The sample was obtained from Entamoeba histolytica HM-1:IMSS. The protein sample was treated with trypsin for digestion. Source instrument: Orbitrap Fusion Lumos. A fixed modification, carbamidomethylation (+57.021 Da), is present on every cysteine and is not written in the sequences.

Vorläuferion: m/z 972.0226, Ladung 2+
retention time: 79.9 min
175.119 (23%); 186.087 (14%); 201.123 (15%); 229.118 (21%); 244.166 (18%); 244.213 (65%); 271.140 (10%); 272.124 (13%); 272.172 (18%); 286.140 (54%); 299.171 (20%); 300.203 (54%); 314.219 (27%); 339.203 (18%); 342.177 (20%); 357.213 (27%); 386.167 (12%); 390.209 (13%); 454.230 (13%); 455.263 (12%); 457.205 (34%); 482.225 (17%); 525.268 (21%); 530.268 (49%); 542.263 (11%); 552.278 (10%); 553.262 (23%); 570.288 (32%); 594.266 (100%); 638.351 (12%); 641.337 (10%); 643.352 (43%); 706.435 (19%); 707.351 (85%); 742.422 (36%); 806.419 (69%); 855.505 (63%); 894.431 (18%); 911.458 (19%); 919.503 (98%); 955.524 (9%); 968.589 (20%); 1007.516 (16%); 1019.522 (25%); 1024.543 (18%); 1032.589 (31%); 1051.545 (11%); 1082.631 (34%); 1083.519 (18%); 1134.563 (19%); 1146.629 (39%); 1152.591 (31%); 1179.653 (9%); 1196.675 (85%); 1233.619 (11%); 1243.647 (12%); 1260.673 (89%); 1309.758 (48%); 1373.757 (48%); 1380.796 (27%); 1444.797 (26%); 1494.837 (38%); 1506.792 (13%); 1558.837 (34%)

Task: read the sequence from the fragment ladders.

The neutral mass of the precursor (m/z 972.0226, 2+) is 1942.031 Da.

y series, read from the C-terminus, starting from water plus a proton (19.018):
y1 175.119: +156.101 = R
y3 390.209: +215.090 = a gap that could be N + T, or Q + S
y5 594.266: +204.057 = a gap that could be G + M(+15.99)
y6 707.351: +113.085 = L/I
y7 806.419: +99.068 = V
y8 919.503: +113.084 = L/I
y9 1032.589: +113.086 = L/I
y10 1146.629: +114.040 = N
y11 1260.673: +114.044 = N
y12 1373.757: +113.084 = L/I
y13 1444.797: +71.040 = A
y14 1558.837: +114.040 = N
From the last y ion to the intact peptide (MH+): 384.20 = a gap of unknown composition

b ions read from the N-terminal end; the starting point is a proton (1.007):
b2 229.118: +228.111 = a gap that could be D + L/I, or E + V, or M + P
b3 286.140: +57.022 = G
b 570.288: +284.148 = a gap that could be Q + R
b 911.458: +341.170 = a gap of unknown composition
b 1024.543: +113.085 = L/I

Across the two ladders, b 286.140 to the complement of y 1558.837: 99.07 = V

Result: <228.111>GVNALNNLLVL<204.057><215.090>R, incomplete where a mass is shown. L is written for L/I.

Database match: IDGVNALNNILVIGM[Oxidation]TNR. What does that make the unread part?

The gap of 228.111 is ID, calculated 228.111.
The gap of 204.057 is GM[Oxidation], calculated 204.057.
The gap of 215.090 is TN, calculated 215.091.
Peptide mass: 1942.031 Da (calculated).

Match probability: 0.99
Peak annotations:
175.119  y1
186.087  internal NA
201.123  a2
229.118  b2
271.140  internal GVN
272.124  internal DGV
286.140  b3
299.171  internal NAL
342.177  internal LNN
386.167  internal DGVN
390.209  y3
455.263  internal LNNI
482.225  b5-NH3
530.268  y5-CH4SO
552.278  b6-H2O
553.262  b6-NH3
570.288  b6
594.266  y5
643.352  y6-CH4SO
707.351  y6
742.422  y7-CH4SO
806.419  y7
855.505  y8-CH4SO
894.431  b9-NH3
911.458  b9
919.503  y8
968.589  y9-CH4SO
1007.516  b10-NH3
1024.543  b10
1032.589  y9
1082.631  y10-CH4SO
1146.629  y10
1196.675  y11-CH4SO
1243.647  y11-NH3
1260.673  y11
1309.758  y12-CH4SO
1373.757  y12
1380.796  y13-CH4SO
1444.797  y13
1494.837  y14-CH4SO
1558.837  y14
Probable co-eluting peptide: KYPLADYSLTPSVAIVDPM[Oxidation]FTM[Oxidation]SLPK (3+), giving y2 244.166, b9 1051.545, y9 1083.519, b10 1152.591, b14 1506.792